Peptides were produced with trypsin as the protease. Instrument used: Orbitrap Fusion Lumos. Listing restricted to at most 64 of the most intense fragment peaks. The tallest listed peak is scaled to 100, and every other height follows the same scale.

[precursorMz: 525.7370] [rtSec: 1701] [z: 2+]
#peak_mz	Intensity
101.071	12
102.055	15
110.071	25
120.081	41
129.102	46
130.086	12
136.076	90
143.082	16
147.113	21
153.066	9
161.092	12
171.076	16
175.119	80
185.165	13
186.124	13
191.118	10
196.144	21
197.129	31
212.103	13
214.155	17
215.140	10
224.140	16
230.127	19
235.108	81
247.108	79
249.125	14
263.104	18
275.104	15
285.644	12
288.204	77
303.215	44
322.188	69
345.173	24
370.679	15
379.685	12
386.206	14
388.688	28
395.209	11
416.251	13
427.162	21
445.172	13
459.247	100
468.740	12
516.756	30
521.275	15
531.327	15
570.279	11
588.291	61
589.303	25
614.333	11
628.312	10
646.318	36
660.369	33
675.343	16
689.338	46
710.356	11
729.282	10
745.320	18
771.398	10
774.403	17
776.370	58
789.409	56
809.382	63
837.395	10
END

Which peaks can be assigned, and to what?
175.119 y1+ +R
322.188 y2+ +F
459.247 y3+ +H
588.291 y4+ +E
689.338 y5+ +T
345.173 y5++
776.370 y6+ +S
388.688 y6++
275.104 b2+ +[-17.0265]-QY
729.282 b6+
570.279 y4-H2O+
285.644 y4-H2O++
379.685 y6-H2O++
445.172 b4-H2O+
247.108 a2+
101.071 Q immonium
102.055 E immonium
110.071 H immonium
120.081 F immonium
136.076 Y immonium

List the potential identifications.
1. [-17.0265]-QYSTEHFR - 99%

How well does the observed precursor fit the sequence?
The computed m/z is 525.7356; the error is therefore +2.7 ppm.